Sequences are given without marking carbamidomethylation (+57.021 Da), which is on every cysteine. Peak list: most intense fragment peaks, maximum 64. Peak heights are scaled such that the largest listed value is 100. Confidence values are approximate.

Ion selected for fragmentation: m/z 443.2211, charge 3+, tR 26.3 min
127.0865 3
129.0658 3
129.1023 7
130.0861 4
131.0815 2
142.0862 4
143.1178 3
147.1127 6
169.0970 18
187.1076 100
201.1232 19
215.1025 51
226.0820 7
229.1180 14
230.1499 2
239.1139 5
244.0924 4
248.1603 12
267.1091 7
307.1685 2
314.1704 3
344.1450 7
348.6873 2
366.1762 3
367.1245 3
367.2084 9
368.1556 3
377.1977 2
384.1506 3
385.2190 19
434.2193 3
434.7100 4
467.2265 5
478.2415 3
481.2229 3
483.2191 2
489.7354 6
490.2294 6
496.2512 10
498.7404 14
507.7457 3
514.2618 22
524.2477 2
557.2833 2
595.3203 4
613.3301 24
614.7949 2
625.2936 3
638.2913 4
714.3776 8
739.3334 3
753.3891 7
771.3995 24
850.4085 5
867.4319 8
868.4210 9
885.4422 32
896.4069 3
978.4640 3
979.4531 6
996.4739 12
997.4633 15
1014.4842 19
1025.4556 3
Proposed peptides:
#1 VDVENGTVEHTK (prob. 0.99)
Mods: none
Theoretical neutral mass: 1326.6416 Da
Source protein: Protein 4.1 homolog isoform X1 (LOC113494423, A0A7E5VJS5)
Protein's organism: Trichoplusia ni
Stretches of unproven order: none
Peak assignments: 147.1127 y1; 248.1603 y2; 385.2190 y3; 514.2618 y4; 613.3301 y5; 307.1685 y5^2; 714.3776 y6; 771.3995 y7; 885.4422 y8; 1014.4842 y9; 507.7457 y9^2; 557.2833 y10^2; 614.7949 y11^2; 215.1025 b2; 314.1704 b3; 129.1023 y1-H2O; 130.0861 y1-NH3; 230.1499 y2-H2O; 367.2084 y3-H2O; 496.2512 y4-H2O; 595.3203 y5-H2O; 348.6873 y6-H2O^2; 753.3891 y7-H2O; 377.1977 y7-H2O^2; 867.4319 y8-H2O; 868.4210 y8-NH3; 434.2193 y8-H2O^2; 434.7100 y8-NH3^2; 996.4739 y9-H2O; 997.4633 y9-NH3; 498.7404 y9-H2O^2; 187.1076 a2; 201.1232 internal-TV; 226.0820 internal-EN-H2O; 229.1180 internal-VE; 239.1139 internal-HT; 244.0924 internal-EN; 267.1091 internal-EH; 344.1450 internal-DVE; 366.1762 internal-VEH; 368.1556 internal-EHT; 467.2265 internal-TVEH

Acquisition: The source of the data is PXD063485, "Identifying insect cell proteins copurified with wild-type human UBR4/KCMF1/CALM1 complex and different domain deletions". Sample: Trichoplusia ni. Sample details: strain: High Five cells; material: purified recombinant human UBR4/KCMF1/CALM1 complex with copurified insect proteins; extract: HisTrap affinity and size-exclusion purification. Peptides were produced with trypsin as the protease. Data were collected with HCD fragmentation on Orbitrap Exploris 480.